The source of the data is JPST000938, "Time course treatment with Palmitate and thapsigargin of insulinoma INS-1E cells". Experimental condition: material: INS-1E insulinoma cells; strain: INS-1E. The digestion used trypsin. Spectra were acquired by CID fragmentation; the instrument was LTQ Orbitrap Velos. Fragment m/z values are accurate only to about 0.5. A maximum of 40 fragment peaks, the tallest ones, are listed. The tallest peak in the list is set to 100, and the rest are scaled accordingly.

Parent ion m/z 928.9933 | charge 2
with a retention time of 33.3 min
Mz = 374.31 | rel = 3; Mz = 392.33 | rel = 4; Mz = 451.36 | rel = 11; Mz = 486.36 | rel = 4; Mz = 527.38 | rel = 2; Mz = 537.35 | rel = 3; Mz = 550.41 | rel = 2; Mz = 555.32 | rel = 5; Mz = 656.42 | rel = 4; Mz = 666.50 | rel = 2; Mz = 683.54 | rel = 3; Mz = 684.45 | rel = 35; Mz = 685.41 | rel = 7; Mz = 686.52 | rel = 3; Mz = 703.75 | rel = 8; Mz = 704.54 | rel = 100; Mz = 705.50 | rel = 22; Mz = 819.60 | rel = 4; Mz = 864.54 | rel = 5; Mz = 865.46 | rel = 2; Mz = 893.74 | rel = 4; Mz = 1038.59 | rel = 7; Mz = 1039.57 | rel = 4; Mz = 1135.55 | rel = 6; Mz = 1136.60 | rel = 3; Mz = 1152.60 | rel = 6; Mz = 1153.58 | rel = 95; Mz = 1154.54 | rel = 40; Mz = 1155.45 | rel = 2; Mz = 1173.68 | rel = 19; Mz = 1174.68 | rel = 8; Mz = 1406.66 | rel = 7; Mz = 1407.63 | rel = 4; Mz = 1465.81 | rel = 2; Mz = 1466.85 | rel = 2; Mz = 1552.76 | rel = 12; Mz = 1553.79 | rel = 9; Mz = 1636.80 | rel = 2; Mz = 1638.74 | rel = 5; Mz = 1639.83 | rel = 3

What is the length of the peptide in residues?
Length: 11 residues.

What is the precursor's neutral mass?
With 1.00728 as the proton mass, (m/z − 1.00728) × 2 = 1855.972 Da.

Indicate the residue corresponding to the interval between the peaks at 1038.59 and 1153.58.
The separation is 114.99, consistent with aspartate (D) at residue mass 115.03.

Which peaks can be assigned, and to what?
451.36 y1 +K[+304.2054]
550.41 y2 +V
704.54 y4 +PG
819.60 y5 +D
1173.68 y8 +PQE
1465.81 y10 +YE
392.33 b1 +[+304.2054]-S
555.32 b2 +Y
684.45 b3 +E
1038.59 b6 +PQE
1153.58 b7 +D
1406.66 b10 +PGV
537.35 b2-H2O
666.50 b3-H2O
1135.55 b7-H2O
527.38 a2
656.42 a3
685.41 b3 isotope
705.50 y4 isotope
1039.57 b6 isotope
1154.54 b7 isotope
1174.68 y8 isotope
1407.63 b10 isotope
1466.85 y10 isotope

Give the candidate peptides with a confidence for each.
[+304.2054]-SYEPQEDPGVK[+304.2054] 0.99

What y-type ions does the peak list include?
y1, y2, y4, y5, y8 and y10.

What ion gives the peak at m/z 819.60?
Assignment for m/z 819.60: y5, i.e. the last 5 residues (DPGVK), charge 1+.